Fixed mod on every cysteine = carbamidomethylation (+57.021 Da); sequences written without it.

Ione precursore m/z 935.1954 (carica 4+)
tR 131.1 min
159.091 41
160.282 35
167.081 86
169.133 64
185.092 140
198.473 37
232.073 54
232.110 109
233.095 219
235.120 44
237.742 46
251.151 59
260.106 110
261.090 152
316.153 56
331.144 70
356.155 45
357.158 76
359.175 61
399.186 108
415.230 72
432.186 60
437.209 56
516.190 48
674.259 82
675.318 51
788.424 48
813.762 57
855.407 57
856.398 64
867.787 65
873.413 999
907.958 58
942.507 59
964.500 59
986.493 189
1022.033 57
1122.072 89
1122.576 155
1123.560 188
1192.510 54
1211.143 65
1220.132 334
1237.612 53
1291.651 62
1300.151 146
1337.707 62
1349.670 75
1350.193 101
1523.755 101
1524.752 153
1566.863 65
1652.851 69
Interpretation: EMFGSGTACVVCPVSDILYKGETIHIPTMENGPK (prob. 0.90)
Mods: only the fixed ones; Elemental formula: C162H257N41O52S4; Precursor error: -2.3 ppm; Bond coverage: 14 of 33; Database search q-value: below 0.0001; Species: Homo sapiens; Residues whose order the peaks leave open: E1-M2, F3-V10, P13-V14, S15-I17, Y19-K20, G21-E22, T23-I24, P27-T28, M29-E30, N31-K34
Interpreted peaks:
159.091 41 "none"
160.282 35 "none"
167.081 86 "none"
169.133 64 "none"
185.092 140 "none"
198.473 37 "none"
232.073 54 "int AC"
232.110 109 "int CV-28"
233.095 219 "a2"
235.120 44 "none"
237.742 46 "none"
251.151 59 "int IH"
260.106 110 "int CV"
261.090 152 "b2"
316.153 56 "int SDI"
331.144 70 "int ACV"
356.155 45 "none"
357.158 76 "int VCP"
359.175 61 "int CVV"
399.186 108 "int PVSD"
415.230 72 "y4"
432.186 60 "none"
437.209 56 "y8^2+"
516.190 48 "none"
674.259 82 "none"
675.318 51 "y6"
788.424 48 "none"
813.762 57 "y22^3+"
855.407 57 "y8-18"
856.398 64 "y8-17"
867.787 65 "none"
873.413 999 "y8"
907.958 58 "y16^2+"
942.507 59 "none"
964.500 59 "y17^2+"
986.493 189 "y9"
1022.033 57 "none"
1122.072 89 "y20^2+"
1122.576 155 "y20^2+ 13C"
1123.560 188 "y10"
1192.510 54 "none"
1211.143 65 "y22-18^2+"
1220.132 334 "y22^2+"
1237.612 53 "none"
1291.651 62 "y23-17^2+"
1300.151 146 "y23^2+"
1337.707 62 "y12"
1349.670 75 "y24^2+"
1350.193 101 "none"
1523.755 101 "y14"
1524.752 153 "y14 13C"
1566.863 65 "none"
1652.851 69 "none"

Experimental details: The sample was sourced from Homo sapiens. Recorded for this sample: material: retinal pigment epithelium, organelle-enriched fraction; clinical group: early AMD (Minnesota Grading System stage 2). The sample was digested using trypsin. Measured on Orbitrap Fusion Lumos.